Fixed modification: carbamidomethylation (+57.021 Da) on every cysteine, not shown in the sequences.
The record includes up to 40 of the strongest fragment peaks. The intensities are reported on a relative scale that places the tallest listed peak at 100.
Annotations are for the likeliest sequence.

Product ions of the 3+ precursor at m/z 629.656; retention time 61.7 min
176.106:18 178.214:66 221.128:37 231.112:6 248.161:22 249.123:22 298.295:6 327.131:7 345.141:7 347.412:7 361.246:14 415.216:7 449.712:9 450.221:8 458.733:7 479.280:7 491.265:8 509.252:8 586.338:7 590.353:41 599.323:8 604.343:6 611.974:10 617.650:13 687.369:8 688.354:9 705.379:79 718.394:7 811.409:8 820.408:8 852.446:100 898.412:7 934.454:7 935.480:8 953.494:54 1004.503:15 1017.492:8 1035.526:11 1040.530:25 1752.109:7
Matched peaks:
248.16 → y2 +TK
361.25 → y3 +I
590.35 → y5 +TQ
705.38 → y6 +D
852.45 → y7 +F
953.49 → y8 +T
1040.53 → y9 +S
249.12 → b2 +FT
491.27 → b3 +K(gg)
604.34 → b4 +L
718.39 → b5 +N
934.45 → b7 +ES
1035.53 → b8 +T
820.41 → b13^2+
687.37 → y6-H2O
688.35 → y6-NH3
935.48 → y8-H2O
231.11 → b2-H2O
586.34 → b4-H2O
415.22 → b6-H2O^2+
458.73 → b7-H2O^2+
1017.49 → b8-H2O
509.25 → b8-H2O^2+
811.41 → b13-H2O^2+
221.13 → a2
327.13 → int DTQ-H2O
345.14 → int DTQ
Possible peptides: {"FTK(gg)LNESTFDTQITK": "99%"}
Bond coverage: 11 of 14
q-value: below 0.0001
Protein match: DNA-dependent protein kinase catalytic subunit (PRKDC, P78527)
Position in protein: 1855-1869
Taxon: Homo sapiens
Precursor neutral mass: 1885.946 Da

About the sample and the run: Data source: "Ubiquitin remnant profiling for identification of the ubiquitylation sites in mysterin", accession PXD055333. The analysed material came from Homo sapiens. Sample conditions: strain: HEK293T; material: cells; extract: K-ε-GG ubiquitin remnant peptide enrichment. Proteolysis was carried out with trypsin. Precursors were fragmented using HCD; instrument: Orbitrap Fusion Lumos.